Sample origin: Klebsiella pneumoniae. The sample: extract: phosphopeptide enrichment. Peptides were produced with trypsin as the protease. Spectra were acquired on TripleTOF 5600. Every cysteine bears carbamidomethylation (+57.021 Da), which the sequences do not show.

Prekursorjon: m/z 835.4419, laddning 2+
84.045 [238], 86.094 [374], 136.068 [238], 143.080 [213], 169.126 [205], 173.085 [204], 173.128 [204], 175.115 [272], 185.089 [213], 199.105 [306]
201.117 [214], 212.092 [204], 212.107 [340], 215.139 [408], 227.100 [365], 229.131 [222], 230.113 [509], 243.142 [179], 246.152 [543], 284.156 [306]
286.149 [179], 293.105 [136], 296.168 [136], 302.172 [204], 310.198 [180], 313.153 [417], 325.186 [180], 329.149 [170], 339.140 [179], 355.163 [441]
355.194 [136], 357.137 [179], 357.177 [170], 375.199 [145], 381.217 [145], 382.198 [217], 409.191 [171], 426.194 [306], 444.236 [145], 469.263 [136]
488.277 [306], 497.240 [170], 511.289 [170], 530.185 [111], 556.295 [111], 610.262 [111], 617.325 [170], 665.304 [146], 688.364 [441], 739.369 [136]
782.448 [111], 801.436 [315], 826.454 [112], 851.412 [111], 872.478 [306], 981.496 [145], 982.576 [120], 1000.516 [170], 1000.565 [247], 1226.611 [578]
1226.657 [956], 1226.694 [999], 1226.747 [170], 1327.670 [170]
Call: AASLTPEQALAELEAR, very high
Share of listed intensity explained: 41%; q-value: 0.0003; Residues the ladder does not order: P6-E7
Peaks accounted for: imm E-H2O 84.045 | imm L/I 86.094 | b(2) 143.080 | y(1) 175.115 | b(3)-H2O 212.107 | y(2)-NH3 229.131 | b(3) 230.113 | y(2) 246.152 | b(4)-H2O 325.186 | y(3) 375.199 | int(PEQA) 426.194 | b(5) 444.236 | y(4) 488.277 | y(10)-H2O 2+ 556.295 | y(5) 617.325 | y(6) 688.364 | y(7) 801.436 | b(9)-H2O 851.412 | y(8) 872.478 | y(9) 1000.516 | y(11) 1226.657 | y(12) 1327.670